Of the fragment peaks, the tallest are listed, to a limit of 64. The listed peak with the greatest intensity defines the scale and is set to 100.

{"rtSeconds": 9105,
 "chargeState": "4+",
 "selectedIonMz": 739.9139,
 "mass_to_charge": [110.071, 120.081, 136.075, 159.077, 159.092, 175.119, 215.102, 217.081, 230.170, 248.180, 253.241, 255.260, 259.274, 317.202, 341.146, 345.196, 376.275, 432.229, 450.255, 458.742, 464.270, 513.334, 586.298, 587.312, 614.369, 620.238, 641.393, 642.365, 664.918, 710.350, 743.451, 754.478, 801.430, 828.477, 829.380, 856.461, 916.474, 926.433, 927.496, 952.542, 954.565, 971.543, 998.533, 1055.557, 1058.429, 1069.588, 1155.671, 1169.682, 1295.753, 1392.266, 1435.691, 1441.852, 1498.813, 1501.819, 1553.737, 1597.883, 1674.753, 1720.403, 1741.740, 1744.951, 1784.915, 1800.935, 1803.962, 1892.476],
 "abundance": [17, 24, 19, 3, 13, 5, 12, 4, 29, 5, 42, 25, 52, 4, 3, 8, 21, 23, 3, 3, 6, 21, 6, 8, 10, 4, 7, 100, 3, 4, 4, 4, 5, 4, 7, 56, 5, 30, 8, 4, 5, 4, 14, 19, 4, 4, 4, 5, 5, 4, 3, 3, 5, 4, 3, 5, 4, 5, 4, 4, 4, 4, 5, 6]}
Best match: [TMT6plex]-DSPLVDAAGFVDVDK[TMT6plex]NTLQHK[TMT6plex], 0.99
Chemical formula: C123[13C]12H217N30[15N]3O40 | Calculated mass: 2955.6274 Da | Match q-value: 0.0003 | Order taken from the database: P3-L4, V5-D6, F10-V11, D12-V13, D14-T17
Assignments: 110.071 = imm(H), 120.081 = imm(F), 215.102 = int VD, 230.170 = cleaved tag, 317.202 = a1, 345.196 = b1, 376.275 = y1, 432.229 = b2, 513.334 = y2, 614.369 = a4, 641.393 = y3, 642.365 = b4, 754.478 = y4, 828.477 = y10++, 856.461 = b6, 927.496 = b7, 952.542 = y6-NH3, 971.543 = y13-NH3++, 998.533 = b8, 1055.557 = b9, 1441.852 = y8

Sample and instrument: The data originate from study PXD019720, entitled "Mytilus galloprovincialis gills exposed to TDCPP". Sample origin: Mytilus galloprovincialis. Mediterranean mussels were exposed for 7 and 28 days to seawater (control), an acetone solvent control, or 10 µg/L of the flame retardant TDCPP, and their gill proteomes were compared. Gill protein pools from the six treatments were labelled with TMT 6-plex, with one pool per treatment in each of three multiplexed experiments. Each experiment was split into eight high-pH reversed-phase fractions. Proteolysis was carried out with trypsin. Instrument | LTQ Orbitrap Elite.